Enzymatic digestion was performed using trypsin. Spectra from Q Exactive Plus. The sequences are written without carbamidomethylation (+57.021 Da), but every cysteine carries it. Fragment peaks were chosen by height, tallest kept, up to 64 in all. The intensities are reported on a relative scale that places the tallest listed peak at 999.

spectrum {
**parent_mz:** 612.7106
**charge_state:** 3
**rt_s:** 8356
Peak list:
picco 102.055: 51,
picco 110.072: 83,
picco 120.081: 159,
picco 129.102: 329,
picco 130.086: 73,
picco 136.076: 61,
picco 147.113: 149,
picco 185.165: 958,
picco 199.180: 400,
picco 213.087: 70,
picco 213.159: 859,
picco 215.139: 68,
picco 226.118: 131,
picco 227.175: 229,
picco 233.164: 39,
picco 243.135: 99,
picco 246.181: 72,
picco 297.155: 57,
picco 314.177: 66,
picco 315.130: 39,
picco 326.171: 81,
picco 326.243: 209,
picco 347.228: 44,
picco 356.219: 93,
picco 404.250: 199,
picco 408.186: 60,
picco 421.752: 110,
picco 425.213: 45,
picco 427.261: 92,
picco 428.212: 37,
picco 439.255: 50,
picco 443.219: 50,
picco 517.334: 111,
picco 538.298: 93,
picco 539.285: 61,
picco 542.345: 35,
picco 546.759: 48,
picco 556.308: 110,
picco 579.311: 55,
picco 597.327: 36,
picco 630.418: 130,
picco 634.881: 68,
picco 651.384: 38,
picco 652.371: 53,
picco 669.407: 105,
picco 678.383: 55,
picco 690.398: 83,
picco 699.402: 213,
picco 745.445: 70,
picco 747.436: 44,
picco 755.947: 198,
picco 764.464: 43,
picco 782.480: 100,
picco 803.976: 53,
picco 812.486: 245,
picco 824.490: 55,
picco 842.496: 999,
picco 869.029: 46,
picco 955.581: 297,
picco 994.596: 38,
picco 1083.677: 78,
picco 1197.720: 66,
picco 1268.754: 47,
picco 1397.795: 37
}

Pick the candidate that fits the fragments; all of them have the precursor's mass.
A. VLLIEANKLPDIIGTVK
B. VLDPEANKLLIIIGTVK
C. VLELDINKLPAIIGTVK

The answer is VLLIEANKLPDIIGTVK, option A.

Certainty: near certain
Interpreted peaks: 102.055 [immonium E]; 129.102 [y1-H2O]; 130.086 [y1-NH3]; 147.113 [y1]; 185.165 [a2]; 199.180 [LL-CO internal]; 213.087 [PD internal]; 213.159 [b2]; 215.139 [IE-CO internal]; 227.175 [LL internal]; 243.135 [IE internal]; 246.181 [y2]; 315.130 [EAN internal]; 326.171 [LPD internal]; 326.243 [b3]; 347.228 [y3]; 356.219 [LIE internal]; 404.250 [y4]; 421.752 [y8 2+]; 428.212 [IEAN internal]; 439.255 [LPDI internal]; 517.334 [y5]; 542.345 [y10 2+]; 597.327 [PDIIGT internal]; 630.418 [y6]; 634.881 [y12 2+]; 690.398 [y13-H2O 2+]; 699.402 [y13 2+]; 745.445 [y7]; 747.436 [y14-NH3 2+]; 755.947 [y14 2+]; 803.976 [y15-NH3 2+]; 812.486 [y15 2+]; 824.490 [y8-H2O]; 842.496 [y8]; 869.029 [y16 2+]; 955.581 [y9]; 1083.677 [y10]; 1197.720 [y11]; 1268.754 [y12]; 1397.795 [y13]